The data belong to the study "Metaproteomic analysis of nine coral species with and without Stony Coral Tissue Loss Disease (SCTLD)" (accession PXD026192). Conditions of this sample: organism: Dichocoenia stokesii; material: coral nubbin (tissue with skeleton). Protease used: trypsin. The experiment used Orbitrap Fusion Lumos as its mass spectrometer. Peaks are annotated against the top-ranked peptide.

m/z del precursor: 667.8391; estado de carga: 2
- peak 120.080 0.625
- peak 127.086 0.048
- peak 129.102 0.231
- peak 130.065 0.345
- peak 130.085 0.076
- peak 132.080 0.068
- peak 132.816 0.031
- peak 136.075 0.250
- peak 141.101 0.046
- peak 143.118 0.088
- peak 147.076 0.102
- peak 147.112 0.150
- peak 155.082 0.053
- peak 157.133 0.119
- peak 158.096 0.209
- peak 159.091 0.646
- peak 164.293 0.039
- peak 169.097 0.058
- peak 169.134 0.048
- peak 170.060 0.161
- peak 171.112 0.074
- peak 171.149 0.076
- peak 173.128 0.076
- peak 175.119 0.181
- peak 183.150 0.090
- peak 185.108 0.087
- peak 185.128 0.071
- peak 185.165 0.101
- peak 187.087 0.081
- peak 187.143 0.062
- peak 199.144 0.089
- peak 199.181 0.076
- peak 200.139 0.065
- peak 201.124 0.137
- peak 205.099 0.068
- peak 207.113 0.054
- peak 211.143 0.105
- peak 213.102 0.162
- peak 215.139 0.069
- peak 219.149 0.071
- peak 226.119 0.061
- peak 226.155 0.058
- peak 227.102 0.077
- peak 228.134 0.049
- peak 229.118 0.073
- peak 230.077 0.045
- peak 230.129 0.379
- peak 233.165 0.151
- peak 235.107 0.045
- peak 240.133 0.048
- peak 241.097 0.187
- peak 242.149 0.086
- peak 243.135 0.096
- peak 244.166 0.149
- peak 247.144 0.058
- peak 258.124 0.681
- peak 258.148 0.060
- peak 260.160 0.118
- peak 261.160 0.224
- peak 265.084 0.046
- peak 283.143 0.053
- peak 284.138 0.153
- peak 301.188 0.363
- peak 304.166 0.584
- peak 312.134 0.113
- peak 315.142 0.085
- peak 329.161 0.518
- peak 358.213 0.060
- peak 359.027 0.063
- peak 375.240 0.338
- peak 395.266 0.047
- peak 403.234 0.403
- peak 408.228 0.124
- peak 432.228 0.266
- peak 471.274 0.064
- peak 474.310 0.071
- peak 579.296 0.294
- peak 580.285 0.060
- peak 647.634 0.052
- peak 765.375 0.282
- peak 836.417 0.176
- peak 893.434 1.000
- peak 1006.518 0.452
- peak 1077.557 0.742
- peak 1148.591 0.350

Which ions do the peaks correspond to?
y8: 893.434
y10: 1077.557
b2: 258.124
imm. W: 159.091
imm. F: 120.080
b3: 329.161
y9: 1006.518
a2: 230.129
y3: 301.188
y11: 1148.591
y5: 579.296
y6: 765.375
y4: 432.228
y1-H2O: 129.102
y7: 836.417
y1: 147.112
y2: 244.166
internal AL-CO: 157.133
internal LG-CO: 143.118
internal ALG: 242.149
y1-NH3: 130.085
internal LG: 171.112
internal AL: 185.128
y2-H2O: 226.155
internal GP: 155.082
internal GP-CO: 127.086

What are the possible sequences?
WAALGAWFMGPK, 0.99

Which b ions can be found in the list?
b2 and b3.

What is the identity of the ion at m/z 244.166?
m/z 244.166 represents y2, namely the last 2 residues (PK), charge 1+.